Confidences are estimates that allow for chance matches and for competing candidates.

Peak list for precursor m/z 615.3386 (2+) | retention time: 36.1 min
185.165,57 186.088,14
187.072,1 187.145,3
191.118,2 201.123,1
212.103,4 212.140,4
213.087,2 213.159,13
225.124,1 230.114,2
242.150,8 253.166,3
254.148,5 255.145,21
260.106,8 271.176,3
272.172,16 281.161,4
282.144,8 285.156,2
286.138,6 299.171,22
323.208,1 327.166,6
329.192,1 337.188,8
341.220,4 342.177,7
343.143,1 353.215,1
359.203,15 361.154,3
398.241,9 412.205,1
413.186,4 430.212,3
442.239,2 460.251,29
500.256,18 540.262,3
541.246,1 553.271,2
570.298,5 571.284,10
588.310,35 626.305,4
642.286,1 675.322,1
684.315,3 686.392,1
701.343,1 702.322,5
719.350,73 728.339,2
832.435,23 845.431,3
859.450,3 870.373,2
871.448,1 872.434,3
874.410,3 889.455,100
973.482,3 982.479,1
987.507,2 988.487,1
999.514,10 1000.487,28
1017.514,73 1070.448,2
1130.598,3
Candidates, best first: {"VIQGIMQTSPR": "almost certain"}
Modifications: none | Theoretical neutral mass: 1228.6598 Da | Precursor error: +2.3 ppm | Cleavages seen: 9 of 10 | Organism: Leishmania mexicana | Precursor neutral mass: 1228.663 Da
Peaks accounted for: 272.172 [y2], 359.203 [y3], 460.251 [y4], 588.310 [y5], 719.350 [y6], 832.435 [y7], 889.455 [y8], 1017.514 [y9], 1130.598 [y10], 213.159 [b2], 341.220 [b3], 398.241 [b4], 255.145 [y2-NH3], 342.177 [y3-NH3], 442.239 [y4-H2O], 570.298 [y5-H2O], 571.284 [y5-NH3], 701.343 [y6-H2O], 702.322 [y6-NH3], 871.448 [y8-H2O], 872.434 [y8-NH3], 1000.487 [y9-NH3], 500.256 [y9-H2O(2+)], 323.208 [b3-H2O], 185.165 [a2], 186.088 [int. QG], 212.103 [int. QT-H2O], 230.114 [int. QT], 242.150 [int. IQ], 260.106 [int. MQ], 286.138 [int. TSP], 299.171 [int. IQG], 343.143 [int. MQT-H2O], 361.154 [int. MQT], 430.212 [int. QGIM]

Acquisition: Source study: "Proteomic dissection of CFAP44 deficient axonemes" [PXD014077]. The sample comes from Leishmania mexicana MHOM/GT/2001/U1103. The sample: strain: MHOM/GT/2001/U1103 Cas9 T7; material: flagellar skeletons (axonemes) of promastigotes; genotype: parental (Cas9 T7); extract: detergent- and salt-insoluble flagellar skeleton fraction. The digest was prepared with trypsin. The spectra come from Q Exactive, and fragmentation was by HCD.